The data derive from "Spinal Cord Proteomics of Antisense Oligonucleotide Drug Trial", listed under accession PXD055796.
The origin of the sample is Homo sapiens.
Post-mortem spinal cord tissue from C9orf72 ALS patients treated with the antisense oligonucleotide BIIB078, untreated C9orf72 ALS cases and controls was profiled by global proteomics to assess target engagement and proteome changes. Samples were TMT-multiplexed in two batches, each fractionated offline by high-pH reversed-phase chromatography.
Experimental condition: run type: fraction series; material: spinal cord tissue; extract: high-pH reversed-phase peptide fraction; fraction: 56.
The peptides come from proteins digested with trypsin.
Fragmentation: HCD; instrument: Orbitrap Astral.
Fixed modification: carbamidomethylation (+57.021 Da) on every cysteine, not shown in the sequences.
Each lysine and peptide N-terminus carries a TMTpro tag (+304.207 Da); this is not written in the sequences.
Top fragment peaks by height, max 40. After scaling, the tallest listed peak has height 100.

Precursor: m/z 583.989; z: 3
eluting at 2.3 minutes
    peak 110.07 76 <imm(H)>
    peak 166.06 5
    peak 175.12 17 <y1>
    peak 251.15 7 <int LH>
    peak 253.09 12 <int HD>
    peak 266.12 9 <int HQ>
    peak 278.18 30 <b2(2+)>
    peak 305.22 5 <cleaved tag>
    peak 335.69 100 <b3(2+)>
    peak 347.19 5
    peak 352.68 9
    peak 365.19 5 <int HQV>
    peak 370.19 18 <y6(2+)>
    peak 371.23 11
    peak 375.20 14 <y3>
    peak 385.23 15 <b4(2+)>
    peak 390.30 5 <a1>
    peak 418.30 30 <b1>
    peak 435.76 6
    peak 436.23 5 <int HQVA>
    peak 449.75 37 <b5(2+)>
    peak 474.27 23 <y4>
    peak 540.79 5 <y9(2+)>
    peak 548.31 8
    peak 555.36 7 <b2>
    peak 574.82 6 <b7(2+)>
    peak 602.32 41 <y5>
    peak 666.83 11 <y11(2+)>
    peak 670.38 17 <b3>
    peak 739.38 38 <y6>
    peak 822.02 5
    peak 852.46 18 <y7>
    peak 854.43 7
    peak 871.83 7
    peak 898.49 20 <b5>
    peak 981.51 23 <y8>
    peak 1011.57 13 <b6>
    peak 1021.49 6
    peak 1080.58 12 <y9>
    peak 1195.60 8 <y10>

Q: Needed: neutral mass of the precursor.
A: With 1.00728 as the proton mass, (m/z − 1.00728) × 3 = 1748.945 Da.

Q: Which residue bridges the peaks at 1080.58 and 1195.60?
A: Subtraction gives 115.02, which matches the residue mass of aspartate (D) (115.03).

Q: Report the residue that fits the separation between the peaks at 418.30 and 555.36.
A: The residue matching the gap of 137.06 is histidine (H), residue mass 137.06.

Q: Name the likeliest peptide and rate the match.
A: LHDVELHQVAER
Assignment confidence: 0.99

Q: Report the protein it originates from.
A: Guanine nucleotide-binding protein subunit beta-5 (GNB5, O14775), residues 75 to 86.

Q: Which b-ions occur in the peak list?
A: b1, b2, b3, b4, b5, b6 and b7.

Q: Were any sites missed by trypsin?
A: None were missed.